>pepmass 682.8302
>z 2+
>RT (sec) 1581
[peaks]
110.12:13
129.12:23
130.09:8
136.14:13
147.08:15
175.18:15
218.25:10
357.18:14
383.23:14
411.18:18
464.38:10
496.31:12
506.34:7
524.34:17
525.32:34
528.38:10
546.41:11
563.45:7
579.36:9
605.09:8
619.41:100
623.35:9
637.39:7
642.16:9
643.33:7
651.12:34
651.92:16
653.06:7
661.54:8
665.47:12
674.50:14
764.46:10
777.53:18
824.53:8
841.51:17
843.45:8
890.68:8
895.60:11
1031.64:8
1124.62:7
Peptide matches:
1. GTDHIVVDM[+15.9949]YAK - 0.99
Calculated monoisotopic mass: 1363.6442 Da; Precursor error: +1.2 ppm; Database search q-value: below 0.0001; Neutral mass: 1363.646 Da
Explained peaks: y1-H2O 129.12, b4 411.18, y7 841.51, b5 524.34, y1 147.08, a4 383.23, Imm-H 110.12, Imm-Y 136.14, a5 496.31, y9²⁺ 546.41, y2 218.25, y4 528.38, b6 623.35, y7-NH3 824.53, b5-H2O 506.34, y5 643.33

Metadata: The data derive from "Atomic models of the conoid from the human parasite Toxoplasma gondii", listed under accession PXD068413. This sample is of Toxoplasma gondii origin. The proteins were cleaved with trypsin. Note that the instrument was Orbitrap Eclipse. MS2 resolution: low (0.5 m/z tolerance).